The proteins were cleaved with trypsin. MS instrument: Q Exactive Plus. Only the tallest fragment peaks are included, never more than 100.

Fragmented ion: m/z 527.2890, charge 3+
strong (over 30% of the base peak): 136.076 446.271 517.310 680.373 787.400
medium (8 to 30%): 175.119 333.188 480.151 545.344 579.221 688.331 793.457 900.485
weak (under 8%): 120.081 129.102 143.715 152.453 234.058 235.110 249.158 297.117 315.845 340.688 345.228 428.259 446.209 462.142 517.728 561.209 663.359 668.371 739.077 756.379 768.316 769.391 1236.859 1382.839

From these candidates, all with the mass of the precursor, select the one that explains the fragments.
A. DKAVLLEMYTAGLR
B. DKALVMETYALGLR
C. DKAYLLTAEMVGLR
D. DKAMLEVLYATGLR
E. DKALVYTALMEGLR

D. Ion matches (b and y): 6 for A, 5 for B, 2 for C, 11 for D and 3 for E.

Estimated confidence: confident, 99%
Ions assigned: {"y1": 175.119, "y3": 345.228, "y4": 446.271, "y5": 517.310, "y6": 680.373, "y6²⁺": 340.688, "y7": 793.457, "b4": 446.209, "b6": 688.331, "b7": 787.400, "b8": 900.485, "y4-H2O": 428.259, "b7-H2O": 769.391, "Imm-Y": 136.076}